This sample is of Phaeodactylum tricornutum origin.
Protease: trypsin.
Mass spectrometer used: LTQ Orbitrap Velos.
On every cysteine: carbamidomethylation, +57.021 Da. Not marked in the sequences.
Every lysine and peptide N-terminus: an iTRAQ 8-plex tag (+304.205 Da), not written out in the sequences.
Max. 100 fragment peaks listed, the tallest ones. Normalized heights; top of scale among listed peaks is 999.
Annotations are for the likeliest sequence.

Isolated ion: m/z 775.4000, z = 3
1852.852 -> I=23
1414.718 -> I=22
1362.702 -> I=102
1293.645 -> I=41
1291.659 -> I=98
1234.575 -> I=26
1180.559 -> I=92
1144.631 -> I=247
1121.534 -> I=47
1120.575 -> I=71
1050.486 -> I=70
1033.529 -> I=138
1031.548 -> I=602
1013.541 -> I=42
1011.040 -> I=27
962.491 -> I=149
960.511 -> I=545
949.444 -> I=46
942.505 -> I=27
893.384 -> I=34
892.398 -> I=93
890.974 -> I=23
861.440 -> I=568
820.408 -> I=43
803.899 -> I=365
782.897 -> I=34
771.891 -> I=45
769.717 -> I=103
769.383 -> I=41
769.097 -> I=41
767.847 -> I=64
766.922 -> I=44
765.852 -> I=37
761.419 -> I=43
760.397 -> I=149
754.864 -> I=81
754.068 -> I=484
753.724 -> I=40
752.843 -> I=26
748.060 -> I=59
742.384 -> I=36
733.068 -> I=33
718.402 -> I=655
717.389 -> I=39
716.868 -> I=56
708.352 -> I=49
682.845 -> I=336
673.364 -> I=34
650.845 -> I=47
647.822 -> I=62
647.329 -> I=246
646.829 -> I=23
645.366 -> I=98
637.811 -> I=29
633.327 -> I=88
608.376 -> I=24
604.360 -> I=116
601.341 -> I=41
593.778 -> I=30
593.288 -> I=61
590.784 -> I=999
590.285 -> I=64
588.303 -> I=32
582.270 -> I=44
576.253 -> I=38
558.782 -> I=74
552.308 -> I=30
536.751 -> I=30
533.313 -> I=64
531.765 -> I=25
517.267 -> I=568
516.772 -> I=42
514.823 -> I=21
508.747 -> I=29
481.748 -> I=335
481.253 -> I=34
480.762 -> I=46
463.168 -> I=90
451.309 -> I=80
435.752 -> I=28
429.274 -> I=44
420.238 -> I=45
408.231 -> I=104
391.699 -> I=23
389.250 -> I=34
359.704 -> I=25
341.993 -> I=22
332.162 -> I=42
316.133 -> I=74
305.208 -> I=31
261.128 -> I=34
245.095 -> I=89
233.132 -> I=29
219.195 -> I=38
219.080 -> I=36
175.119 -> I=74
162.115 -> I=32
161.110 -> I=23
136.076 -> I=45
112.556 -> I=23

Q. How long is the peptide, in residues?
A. Residues: 18.

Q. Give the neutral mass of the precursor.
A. In daltons, 2323.178, from (m/z − 1.00728) × 3.

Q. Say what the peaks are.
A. [(175.119, "y1"), (389.250, "y3"), (645.366, "y5"), (760.397, "y6"), (861.440, "y7"), (960.511, "y8"), (480.762, "y8²⁺"), (1031.548, "y9"), (1144.631, "y10"), (1291.659, "y11"), (1362.702, "y12"), (803.899, "y14²⁺"), (420.238, "b1"), (604.360, "b3"), (718.402, "b4"), (962.491, "b6"), (1033.529, "b7"), (1180.559, "b8"), (1293.645, "b9"), (742.384, "y6-H2O"), (942.505, "y8-H2O"), (1013.541, "y9-H2O"), (754.068, "parent-CH4SO³⁺"), (769.717, "parent-NH3³⁺"), (219.080, "internal M(ox)A"), (233.132, "internal M(ox)L-CO"), (245.095, "internal PM(ox)"), (261.128, "internal M(ox)L"), (316.133, "internal PM(ox)A"), (332.162, "internal AM(ox)L"), (463.168, "internal PM(ox)AM(ox)"), (576.253, "internal PM(ox)AM(ox)L")]

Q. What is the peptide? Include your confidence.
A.
- DIANPM(ox)AM(ox)LAVTDQQTLR (very strong, 99%)

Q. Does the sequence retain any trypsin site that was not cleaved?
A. No.

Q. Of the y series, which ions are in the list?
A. y1, y3, y5, y6, y7, y8, y9, y10, y11, y12 and y14.

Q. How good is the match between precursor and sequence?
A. Against the calculated m/z of 775.4012, the error is -1.6 ppm.